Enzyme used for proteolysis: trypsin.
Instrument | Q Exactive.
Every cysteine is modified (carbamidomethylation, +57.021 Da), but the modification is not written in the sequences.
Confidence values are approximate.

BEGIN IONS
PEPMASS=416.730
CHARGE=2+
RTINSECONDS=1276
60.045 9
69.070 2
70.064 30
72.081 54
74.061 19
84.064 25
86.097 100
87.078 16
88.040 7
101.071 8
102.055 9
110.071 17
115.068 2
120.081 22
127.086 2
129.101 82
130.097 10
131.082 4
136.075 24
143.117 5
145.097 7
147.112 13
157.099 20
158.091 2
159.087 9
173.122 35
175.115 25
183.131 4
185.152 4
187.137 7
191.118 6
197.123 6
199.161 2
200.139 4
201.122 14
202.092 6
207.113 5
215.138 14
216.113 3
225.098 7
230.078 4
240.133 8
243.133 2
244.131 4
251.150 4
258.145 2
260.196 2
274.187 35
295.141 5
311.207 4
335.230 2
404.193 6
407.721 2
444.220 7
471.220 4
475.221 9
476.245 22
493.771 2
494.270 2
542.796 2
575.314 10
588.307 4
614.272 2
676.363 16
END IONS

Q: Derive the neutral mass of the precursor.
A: With 1.00728 as the proton mass, (m/z − 1.00728) × 2 = 831.445 Da.

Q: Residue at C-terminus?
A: R, that is, arginine.

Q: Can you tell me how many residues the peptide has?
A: 8 residues in total.

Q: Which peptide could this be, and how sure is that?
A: GVTVSDVR [95%]

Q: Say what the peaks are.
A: 129.101 a2 | 72.081 Imm-V | 274.187 y2 | 476.245 y4 | 157.099 b2 | 74.061 Imm-T | 676.363 y6 | 575.314 y5 | 60.045 Imm-S | 240.133 b3-H2O | 88.040 Imm-D | 407.721 p-H2O^2 | 258.145 b3 | 158.091 y1-NH3

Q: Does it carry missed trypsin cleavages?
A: None.

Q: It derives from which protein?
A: (wild Malaysian banana) hypothetical protein (GSMUA_37070.1, A0A8D7FIF3, Musa acuminata), residues 104 to 111 (shared; other genes: 5).